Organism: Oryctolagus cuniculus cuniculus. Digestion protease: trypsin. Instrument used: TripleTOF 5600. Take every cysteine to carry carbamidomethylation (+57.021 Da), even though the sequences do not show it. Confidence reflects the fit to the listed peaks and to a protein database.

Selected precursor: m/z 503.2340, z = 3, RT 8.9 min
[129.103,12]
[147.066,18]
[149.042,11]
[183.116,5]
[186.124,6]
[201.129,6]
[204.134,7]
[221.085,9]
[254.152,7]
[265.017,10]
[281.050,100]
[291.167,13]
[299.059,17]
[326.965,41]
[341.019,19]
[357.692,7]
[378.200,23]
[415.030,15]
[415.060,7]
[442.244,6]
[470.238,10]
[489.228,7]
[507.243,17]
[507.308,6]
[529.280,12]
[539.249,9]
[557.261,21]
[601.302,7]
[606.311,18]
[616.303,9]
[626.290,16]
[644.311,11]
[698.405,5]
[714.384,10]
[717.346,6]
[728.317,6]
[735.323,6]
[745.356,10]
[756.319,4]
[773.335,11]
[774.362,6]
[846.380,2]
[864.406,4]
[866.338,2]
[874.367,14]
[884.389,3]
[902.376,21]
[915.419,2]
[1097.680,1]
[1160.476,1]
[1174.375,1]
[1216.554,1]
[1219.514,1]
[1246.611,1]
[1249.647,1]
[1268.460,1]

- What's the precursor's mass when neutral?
  1506.680 Da. Working: subtract the proton mass 1.00728 from the m/z, then multiply by 3.

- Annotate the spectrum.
  y2 at 204.134 | y3 at 291.167 | y4 at 378.200 | y5 at 507.243 | y6 at 606.311 | y8 at 864.406 | b4 at 470.238 | b5 at 557.261 | b6 at 644.311 | b7 at 773.335 | b8 at 902.376 | y1-18 at 129.103 | y2-18 at 186.124 | y5-18 at 489.228 | y7-18 at 717.346 | y8-18 at 846.380 | b5-18 at 539.249 | b6-18 at 626.290 | b7-17 at 756.319 | b8-18 at 884.389 | a4 at 442.244 | a6 at 616.303

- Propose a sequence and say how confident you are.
  RPSESSEEVESSGK
Chance of being right: 0.99

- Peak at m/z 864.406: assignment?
  The annotation at m/z 864.406 is y8, which stands for the last 8 residues (EEVESSGK), charge 1+.